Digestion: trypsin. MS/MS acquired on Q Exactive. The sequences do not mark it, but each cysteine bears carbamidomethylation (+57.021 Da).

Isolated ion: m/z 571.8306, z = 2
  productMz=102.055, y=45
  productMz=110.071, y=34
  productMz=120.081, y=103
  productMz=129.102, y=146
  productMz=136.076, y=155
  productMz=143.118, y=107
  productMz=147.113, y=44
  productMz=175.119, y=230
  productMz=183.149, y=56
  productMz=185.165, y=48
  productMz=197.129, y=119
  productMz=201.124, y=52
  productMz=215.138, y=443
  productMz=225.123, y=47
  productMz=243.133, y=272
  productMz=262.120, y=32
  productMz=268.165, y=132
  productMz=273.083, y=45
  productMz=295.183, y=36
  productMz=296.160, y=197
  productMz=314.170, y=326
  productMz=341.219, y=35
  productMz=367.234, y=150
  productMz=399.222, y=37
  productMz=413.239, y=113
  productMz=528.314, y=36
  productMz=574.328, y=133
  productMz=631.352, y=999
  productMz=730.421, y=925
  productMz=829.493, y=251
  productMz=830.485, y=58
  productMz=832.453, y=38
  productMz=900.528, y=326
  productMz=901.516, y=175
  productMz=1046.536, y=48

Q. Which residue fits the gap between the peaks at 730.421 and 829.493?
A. Observed difference: 99.072. Matching residue: valine (V). Residue mass: 99.068.

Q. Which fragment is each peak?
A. 175.119 y1 +R | 574.328 y6 | 631.352 y7 +G | 730.421 y8 +V | 829.493 y9 +V | 900.528 y10 +A | 243.133 b2 +EL | 314.170 b3 +A | 413.239 b4 +V | 225.123 b2-H2O | 296.160 b3-H2O | 102.055 a1 | 215.138 a2

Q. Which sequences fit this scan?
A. ELAVVGGTGALR, near certain, 99%

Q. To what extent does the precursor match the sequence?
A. Against the calculated m/z of 571.8300, the error is +1.0 ppm.

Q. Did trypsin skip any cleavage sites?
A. It has none.

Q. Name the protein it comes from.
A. Dirigent protein (SHCRBa_198_K24_F_20, A0A059Q1A1, Saccharum hybrid), residues 148 to 159.